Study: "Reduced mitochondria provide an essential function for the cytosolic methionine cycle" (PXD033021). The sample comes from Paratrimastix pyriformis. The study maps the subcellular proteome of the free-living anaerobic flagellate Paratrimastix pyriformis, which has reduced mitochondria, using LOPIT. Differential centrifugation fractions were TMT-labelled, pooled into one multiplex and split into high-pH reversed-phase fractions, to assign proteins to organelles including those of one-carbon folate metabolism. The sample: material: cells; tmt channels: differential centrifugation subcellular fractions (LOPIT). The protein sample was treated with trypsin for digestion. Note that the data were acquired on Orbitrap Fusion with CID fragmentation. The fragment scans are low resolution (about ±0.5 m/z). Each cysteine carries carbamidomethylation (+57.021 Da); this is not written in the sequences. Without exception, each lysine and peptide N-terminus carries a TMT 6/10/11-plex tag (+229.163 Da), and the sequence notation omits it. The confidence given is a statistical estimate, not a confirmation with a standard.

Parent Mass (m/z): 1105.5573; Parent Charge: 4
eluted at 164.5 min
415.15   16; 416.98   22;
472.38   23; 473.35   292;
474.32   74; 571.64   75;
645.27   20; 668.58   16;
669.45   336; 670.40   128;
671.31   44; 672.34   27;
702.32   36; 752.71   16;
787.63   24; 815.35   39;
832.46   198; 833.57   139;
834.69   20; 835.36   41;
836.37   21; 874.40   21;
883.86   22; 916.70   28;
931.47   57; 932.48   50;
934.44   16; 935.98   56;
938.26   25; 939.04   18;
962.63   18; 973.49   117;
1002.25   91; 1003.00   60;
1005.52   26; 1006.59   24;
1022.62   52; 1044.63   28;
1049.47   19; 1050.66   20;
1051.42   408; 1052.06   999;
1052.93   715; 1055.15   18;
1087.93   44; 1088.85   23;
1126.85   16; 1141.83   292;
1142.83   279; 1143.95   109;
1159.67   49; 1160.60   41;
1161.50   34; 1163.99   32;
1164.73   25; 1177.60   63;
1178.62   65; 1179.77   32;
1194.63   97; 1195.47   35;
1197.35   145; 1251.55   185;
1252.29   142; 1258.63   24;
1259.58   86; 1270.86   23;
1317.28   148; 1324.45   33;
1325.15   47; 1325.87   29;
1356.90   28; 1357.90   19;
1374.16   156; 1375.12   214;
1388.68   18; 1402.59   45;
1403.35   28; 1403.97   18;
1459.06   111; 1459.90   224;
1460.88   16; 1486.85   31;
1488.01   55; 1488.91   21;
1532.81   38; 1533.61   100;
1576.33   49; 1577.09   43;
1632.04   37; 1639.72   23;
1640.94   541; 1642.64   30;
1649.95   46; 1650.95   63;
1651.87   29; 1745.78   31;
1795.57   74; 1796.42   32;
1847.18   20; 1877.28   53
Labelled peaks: {"473.35": "y2 +PK", "669.45": "y4 +PV", "832.46": "y5 +Y", "931.47": "y6 +V", "1044.63": "y7 +I", "1141.83": "y8 +P", "1356.90": "y10 +SQ", "1159.67": "y19++", "1164.73": "b9", "1002.25": "b16++", "1051.42": "b17++ +V", "1258.63": "b21++", "1459.06": "b25++", "1639.72": "b28++ +FSQ", "1486.85": "y11-NH3", "474.32": "y2 isotope", "670.40": "y4 isotope", "1357.90": "y10 isotope"}
Candidate: DAAGGWETFEMANHQQVPGMEMVGIFSQPIVYPVPK
Confidence: high, 90%
Modified residues: only the fixed ones | Formula: C195[13C]8H306N46[15N]2O56S3 | Precursor error: +1.3 ppm | Bond coverage: 12 of 35 | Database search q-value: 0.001 | Order not shown by the fragments: D1-F9, E10-Q16, P18-E21, M22-I25, S27-Q28, P33-V34, P35-K36